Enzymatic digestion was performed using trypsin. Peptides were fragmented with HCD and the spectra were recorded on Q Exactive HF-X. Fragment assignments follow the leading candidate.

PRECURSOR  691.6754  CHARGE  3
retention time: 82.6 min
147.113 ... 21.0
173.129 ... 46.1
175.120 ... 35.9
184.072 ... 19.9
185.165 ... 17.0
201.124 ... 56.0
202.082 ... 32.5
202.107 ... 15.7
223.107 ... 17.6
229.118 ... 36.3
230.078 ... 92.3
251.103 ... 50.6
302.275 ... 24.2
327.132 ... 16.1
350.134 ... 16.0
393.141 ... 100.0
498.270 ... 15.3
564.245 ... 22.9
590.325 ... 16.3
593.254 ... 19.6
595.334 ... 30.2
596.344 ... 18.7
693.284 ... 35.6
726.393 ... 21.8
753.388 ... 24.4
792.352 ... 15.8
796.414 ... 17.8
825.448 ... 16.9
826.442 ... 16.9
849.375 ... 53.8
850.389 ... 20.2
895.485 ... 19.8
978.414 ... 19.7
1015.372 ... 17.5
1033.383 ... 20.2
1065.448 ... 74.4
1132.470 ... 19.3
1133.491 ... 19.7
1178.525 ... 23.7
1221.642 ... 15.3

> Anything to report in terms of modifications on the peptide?
No, nothing to report.

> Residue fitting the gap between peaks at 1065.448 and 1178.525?
The step is 113.077; leucine or isoleucine (L/I) has residue mass 113.084 and matches it.

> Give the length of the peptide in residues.
The peptide is 19 residues long.

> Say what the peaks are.
y1 +R 175.12
y4 +MEE 564.25
y5 +E 693.28
y6 +V 792.35
y7 +G 849.38
y8 +E 978.41
y9 +S 1065.45
y10 +I 1178.53
b2 +LD 229.12
b8 796.41
b9 +V 895.49
a2 201.12

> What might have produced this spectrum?
1. LDAPATLNVISEGVEMEER, confident